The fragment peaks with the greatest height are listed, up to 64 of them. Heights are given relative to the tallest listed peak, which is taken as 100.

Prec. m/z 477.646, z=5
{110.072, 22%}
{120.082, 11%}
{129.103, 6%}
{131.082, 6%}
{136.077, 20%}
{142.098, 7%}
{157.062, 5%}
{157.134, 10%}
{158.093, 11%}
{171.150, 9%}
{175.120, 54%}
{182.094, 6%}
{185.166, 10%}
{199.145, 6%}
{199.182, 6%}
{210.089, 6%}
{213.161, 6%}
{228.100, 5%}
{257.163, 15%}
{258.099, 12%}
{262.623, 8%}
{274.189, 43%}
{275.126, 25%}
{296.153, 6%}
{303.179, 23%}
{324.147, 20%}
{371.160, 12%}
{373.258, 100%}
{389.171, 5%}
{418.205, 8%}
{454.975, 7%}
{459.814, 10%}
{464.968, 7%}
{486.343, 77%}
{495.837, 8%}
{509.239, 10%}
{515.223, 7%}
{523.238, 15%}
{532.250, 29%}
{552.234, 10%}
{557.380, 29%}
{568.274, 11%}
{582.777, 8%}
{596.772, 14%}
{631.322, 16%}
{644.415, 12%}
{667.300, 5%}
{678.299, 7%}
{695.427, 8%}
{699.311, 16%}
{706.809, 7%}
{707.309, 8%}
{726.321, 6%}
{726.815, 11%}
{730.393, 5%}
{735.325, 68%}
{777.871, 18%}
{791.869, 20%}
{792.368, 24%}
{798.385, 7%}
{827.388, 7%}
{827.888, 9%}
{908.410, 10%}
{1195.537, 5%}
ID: HHNYLQN(deam)HFYGGLASSALVVR 55% / HHNYLQ(deam)NHFYGGLASSALVVR 45%
Neutral mass: 2383.194 Da
Fragment matches (best match): [(175.12, "y1"), (274.19, "y2"), (373.26, "y3"), (486.34, "y4"), (557.38, "y5"), (644.42, "y6"), (275.13, "b2"), (389.17, "b3"), (552.23, "b4"), (908.41, "b7"), (523.24, "b8^2"), (596.77, "b9^2"), (678.30, "b10^2"), (706.81, "b11^2"), (735.33, "b12^2"), (791.87, "b13^2"), (827.39, "b14^2"), (158.09, "y1-NH3"), (257.16, "y2-NH3"), (730.39, "y14-NH3^2"), (371.16, "b3-H2O"), (726.32, "b12-H2O^2"), (726.82, "b12-NH3^2"), (171.15, "int VV-CO"), (185.17, "int LV-CO"), (199.15, "int VV"), (213.16, "int LV"), (110.07, "Imm-H"), (120.08, "Imm-F"), (136.08, "Imm-Y"), (707.31, "b11^2 M+1"), (792.37, "b13^2 M+1"), (827.89, "b14^2 M+1")]

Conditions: The origin of the sample is Homo sapiens. Proteolytic enzyme: trypsin. Ions fragmented via HCD.